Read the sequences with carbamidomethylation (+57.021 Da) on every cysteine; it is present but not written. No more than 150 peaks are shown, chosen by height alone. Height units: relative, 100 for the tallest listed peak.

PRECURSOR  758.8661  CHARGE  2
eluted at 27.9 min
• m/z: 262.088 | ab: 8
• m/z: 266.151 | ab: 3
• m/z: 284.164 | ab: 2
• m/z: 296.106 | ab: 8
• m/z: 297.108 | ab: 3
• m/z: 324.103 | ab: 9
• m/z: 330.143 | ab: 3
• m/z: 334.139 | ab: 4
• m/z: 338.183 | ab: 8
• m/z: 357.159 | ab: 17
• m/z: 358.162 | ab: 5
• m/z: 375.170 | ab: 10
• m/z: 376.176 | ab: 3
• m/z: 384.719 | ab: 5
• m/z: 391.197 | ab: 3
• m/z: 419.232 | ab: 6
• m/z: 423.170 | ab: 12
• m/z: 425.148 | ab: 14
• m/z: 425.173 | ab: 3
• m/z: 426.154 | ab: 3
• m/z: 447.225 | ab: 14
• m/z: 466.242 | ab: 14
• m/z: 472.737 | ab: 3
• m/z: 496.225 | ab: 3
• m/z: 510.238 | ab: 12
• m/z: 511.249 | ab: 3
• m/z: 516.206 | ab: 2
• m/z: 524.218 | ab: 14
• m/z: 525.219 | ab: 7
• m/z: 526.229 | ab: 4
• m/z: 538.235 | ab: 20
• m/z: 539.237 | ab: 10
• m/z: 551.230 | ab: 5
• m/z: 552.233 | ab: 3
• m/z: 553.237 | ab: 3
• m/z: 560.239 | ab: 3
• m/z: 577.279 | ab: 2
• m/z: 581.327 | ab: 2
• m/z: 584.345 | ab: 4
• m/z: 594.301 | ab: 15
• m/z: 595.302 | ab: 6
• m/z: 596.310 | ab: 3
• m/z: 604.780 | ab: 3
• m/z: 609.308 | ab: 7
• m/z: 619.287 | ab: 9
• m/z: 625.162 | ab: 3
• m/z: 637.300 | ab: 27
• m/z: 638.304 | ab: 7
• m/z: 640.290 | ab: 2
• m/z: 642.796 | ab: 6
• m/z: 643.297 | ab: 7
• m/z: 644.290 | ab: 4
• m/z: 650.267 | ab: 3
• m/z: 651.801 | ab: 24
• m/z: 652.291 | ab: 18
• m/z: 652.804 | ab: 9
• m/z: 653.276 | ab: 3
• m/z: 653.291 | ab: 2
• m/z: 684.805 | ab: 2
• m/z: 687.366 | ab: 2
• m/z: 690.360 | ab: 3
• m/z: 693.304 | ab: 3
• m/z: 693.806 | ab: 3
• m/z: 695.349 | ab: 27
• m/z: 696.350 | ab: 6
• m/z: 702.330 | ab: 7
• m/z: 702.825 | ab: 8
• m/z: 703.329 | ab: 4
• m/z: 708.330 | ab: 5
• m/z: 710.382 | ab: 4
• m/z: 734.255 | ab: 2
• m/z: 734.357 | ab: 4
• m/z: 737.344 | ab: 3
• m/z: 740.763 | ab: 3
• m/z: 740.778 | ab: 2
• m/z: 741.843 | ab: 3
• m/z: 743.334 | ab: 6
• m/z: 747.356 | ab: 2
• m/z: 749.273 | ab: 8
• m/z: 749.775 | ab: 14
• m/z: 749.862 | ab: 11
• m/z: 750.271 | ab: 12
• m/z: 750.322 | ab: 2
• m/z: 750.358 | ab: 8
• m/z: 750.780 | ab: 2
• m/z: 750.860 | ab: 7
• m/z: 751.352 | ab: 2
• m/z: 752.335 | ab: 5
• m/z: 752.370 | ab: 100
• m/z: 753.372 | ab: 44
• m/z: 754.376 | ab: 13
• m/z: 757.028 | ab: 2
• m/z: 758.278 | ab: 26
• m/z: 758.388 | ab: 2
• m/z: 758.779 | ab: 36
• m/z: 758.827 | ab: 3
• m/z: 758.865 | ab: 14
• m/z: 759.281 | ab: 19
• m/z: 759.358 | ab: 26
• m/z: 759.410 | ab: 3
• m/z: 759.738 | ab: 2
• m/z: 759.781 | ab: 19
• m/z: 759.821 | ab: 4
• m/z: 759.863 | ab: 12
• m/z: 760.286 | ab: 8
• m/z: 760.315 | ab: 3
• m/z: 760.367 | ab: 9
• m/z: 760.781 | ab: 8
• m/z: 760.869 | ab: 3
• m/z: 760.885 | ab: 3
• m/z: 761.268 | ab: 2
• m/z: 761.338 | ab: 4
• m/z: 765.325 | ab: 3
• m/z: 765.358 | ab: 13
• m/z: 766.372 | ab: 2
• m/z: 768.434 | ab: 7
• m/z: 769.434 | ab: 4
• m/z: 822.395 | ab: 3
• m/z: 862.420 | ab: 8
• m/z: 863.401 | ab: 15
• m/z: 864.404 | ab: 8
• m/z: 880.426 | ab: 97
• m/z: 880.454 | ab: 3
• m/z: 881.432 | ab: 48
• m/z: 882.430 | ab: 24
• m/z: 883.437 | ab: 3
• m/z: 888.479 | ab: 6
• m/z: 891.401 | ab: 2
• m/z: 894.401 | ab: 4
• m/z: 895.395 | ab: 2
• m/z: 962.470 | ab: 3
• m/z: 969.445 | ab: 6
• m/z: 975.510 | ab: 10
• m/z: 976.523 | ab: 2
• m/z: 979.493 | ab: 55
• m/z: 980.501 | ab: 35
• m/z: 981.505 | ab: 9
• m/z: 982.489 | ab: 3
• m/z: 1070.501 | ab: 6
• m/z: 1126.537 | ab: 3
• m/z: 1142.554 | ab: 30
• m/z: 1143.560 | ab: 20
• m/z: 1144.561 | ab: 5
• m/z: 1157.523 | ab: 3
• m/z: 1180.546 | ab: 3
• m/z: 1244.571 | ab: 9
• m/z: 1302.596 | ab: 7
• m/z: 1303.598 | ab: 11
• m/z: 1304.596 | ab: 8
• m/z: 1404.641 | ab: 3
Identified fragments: [(338.183, "y2"), (466.242, "y3"), (594.301, "y4"), (695.349, "y5"), (752.370, "y6"), (880.426, "y7"), (979.493, "y8"), (1142.554, "y9"), (1302.596, "y10"), (651.801, "y10^2+"), (702.330, "y11^2+"), (375.170, "b3"), (538.235, "b4"), (637.300, "b5"), (765.358, "b6"), (822.395, "b7"), (577.279, "y4-NH3"), (734.357, "y6-H2O"), (862.420, "y7-H2O"), (863.401, "y7-NH3"), (962.470, "y8-NH3"), (642.796, "y10-H2O^2+"), (643.297, "y10-NH3^2+"), (693.806, "y11-NH3^2+"), (357.159, "b3-H2O"), (619.287, "b5-H2O"), (747.356, "b6-H2O"), (510.238, "a4"), (609.308, "a5"), (749.862, "precursor-H2O^2+"), (758.865, "precursor^2+"), (262.088, "int. TC"), (296.106, "int. CY-CO"), (324.103, "int. CY"), (391.197, "int. YVQ"), (423.170, "int. CYV"), (425.148, "int. TCY"), (524.218, "int. TCYV"), (551.230, "int. CYVQ"), (297.108, "int. CY-CO 13C"), (358.162, "b3-H2O 13C"), (376.176, "b3 13C"), (426.154, "int. TCY 13C"), (525.219, "int. TCYV 13C"), (539.237, "b4 13C"), (552.233, "int. CYVQ 13C"), (595.302, "y4 13C"), (596.310, "y4 13C2"), (638.304, "b5 13C"), (696.350, "y5 13C"), (750.358, "precursor-H2O^2+ 13C"), (750.860, "precursor-H2O^2+ 13C2"), (753.372, "y6 13C"), (754.376, "y6 13C2"), (864.404, "y7-NH3 13C"), (881.432, "y7 13C"), (882.430, "y7 13C2"), (883.437, "y7 13C3"), (980.501, "y8 13C"), (981.505, "y8 13C2"), (1143.560, "y9 13C"), (1144.561, "y9 13C2"), (1303.598, "y10 13C"), (1304.596, "y10 13C2")]
Possible identities:
1. LTCYVQGTQQYR (near certain, 99%)
Modifications: only the fixed ones
Chemical formula: C65H101N19O21S
Precursor error: +2.4 ppm
Intensity explained: 66%
Observed mass: 1515.718 Da
Order taken from the database: Y11-R12

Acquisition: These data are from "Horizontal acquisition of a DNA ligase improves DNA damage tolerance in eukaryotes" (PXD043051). This sample is of Adineta vaga origin. Proteolysis was carried out with trypsin. Note that the instrument was timsTOF Pro.